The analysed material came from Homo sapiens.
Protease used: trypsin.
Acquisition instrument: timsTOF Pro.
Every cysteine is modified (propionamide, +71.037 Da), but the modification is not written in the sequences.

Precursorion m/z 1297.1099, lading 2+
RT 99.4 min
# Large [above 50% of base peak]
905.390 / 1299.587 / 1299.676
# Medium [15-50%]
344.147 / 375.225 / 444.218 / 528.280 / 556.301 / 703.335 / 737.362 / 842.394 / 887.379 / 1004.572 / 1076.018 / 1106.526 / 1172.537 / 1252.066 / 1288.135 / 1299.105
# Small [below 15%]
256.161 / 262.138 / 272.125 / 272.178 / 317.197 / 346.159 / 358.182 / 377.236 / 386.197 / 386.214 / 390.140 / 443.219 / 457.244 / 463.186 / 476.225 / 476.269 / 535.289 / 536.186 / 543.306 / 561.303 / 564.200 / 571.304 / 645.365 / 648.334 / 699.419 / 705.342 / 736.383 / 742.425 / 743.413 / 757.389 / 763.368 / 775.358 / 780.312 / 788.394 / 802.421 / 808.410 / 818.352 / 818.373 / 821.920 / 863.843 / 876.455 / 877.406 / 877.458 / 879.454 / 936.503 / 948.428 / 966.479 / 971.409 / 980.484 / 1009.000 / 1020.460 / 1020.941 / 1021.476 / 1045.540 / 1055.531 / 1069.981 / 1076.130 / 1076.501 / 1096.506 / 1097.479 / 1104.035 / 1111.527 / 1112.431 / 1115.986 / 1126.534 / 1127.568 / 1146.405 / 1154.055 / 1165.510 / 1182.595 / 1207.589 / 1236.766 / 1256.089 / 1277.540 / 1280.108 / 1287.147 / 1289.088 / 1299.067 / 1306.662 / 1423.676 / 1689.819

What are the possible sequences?
DDLVLM(ox)DSPGIDVTTELDSWIDK
Assignment confidence: confident

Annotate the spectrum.
905.390	b8+
556.301	b5+
1288.135	p-H2O++
375.225	y3+
344.147	b3+
1106.526	y9+
703.335	b6+
887.379	b8-H2O+
1172.537	b11+
1076.018	y19++
818.352	b7+
763.368	y6+
648.334	y5+
1306.662	y11+
1207.589	y10+
561.303	y4+
443.219	b4+
876.455	y7+
463.186	internal LM(ox)DS
262.138	y2+